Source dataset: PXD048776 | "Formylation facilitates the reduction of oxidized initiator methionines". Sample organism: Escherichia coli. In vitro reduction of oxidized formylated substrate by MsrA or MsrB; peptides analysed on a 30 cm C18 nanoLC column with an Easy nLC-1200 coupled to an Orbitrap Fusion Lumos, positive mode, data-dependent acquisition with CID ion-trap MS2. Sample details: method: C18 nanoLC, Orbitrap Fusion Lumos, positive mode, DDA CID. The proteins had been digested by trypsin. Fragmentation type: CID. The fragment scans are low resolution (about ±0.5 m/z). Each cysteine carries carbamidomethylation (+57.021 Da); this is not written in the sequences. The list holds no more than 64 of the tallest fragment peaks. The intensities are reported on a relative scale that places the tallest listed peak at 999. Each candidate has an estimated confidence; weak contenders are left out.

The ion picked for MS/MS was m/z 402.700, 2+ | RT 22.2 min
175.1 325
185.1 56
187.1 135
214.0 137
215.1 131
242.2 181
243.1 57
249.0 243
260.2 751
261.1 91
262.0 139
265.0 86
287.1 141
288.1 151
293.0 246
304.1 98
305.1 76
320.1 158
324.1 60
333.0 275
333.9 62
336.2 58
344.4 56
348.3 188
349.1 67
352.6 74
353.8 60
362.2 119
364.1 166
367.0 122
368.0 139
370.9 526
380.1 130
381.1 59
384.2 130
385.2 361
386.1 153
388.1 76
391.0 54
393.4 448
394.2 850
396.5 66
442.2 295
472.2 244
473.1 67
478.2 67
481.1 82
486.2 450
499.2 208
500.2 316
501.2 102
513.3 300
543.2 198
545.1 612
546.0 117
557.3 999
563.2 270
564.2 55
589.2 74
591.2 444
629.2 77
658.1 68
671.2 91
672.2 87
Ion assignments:
242.2: y2-H2O+
260.2: y2+
262.0: b2+
333.0: b3+
393.4: p-H2O++
472.2: y4+
473.1: y4+ 13C
543.2: y5+
545.1: b5+
546.0: b5+ 13C
658.1: b6+
Peptide: M[Oxidation]NAPDIK
Confidence in the match: 90%
Theoretical neutral mass: 803.3847 Da
Intensity explained: 24%
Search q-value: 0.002
Protein match: Probable L,D-transpeptidase YnhG (ynhG, P76193)
Organism: Escherichia coli
Observed mass: 803.385 Da
Residues the ladder does not order: M1-N2, P4-D5